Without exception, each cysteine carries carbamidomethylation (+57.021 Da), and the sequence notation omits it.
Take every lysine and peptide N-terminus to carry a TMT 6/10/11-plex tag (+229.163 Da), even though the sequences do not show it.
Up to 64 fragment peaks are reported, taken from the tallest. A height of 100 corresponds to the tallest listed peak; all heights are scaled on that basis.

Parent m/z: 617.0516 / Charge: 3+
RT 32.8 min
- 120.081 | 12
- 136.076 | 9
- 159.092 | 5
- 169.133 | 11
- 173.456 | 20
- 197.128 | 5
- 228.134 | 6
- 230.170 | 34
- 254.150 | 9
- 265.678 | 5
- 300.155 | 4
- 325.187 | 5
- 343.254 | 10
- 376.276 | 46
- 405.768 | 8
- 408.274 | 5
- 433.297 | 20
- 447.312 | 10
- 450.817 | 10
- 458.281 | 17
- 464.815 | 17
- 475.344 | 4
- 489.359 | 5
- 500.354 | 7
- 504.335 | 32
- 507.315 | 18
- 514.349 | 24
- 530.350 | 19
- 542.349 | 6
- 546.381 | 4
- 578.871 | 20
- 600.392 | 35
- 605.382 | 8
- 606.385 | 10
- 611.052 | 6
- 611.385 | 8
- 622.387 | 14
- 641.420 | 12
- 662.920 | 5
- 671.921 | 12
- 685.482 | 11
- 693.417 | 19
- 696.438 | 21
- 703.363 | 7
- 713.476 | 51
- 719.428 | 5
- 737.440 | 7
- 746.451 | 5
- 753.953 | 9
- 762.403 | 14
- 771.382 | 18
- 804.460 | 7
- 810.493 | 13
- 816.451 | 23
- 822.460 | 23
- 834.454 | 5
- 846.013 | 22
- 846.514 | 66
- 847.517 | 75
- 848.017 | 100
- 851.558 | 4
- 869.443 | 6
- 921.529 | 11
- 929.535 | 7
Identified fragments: 230.170 = intact tag | 343.254 = b1 | 376.276 = y1 | 408.274 = b3 2+ | 458.281 = b2 | 464.815 = b4 2+ | 507.315 = y2 | 514.349 = b5 2+ | 578.871 = b6 2+ | 606.385 = y3 | 611.052 = parent-H2O 3+ | 611.385 = parent-H2O 3+ isotope | 622.387 = b7 2+ | 662.920 = b8-H2O 2+ | 671.921 = b8 2+ | 693.417 = y4 | 696.438 = y8 2+ | 737.440 = b9 2+ | 753.953 = y9 2+ | 822.460 = y5 | 921.529 = y6
Candidate: IDKLVESVMK (99%)
Chemical formula: C75[13C]12H152N15[15N]3O22S
Monoisotopic mass: 1848.1363 Da
Precursor error: -1.8 ppm
Explained intensity: 32%
Protein's organism: Homo sapiens
Stretches of unproven order: none

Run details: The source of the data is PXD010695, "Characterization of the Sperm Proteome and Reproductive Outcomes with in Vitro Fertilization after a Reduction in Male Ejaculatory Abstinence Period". Organism(s): Homo sapiens. Recorded for this sample: material: sperm from semen; clinical group: normal. Protease for the digest: trypsin. How were the spectra acquired? On Orbitrap Fusion, using HCD.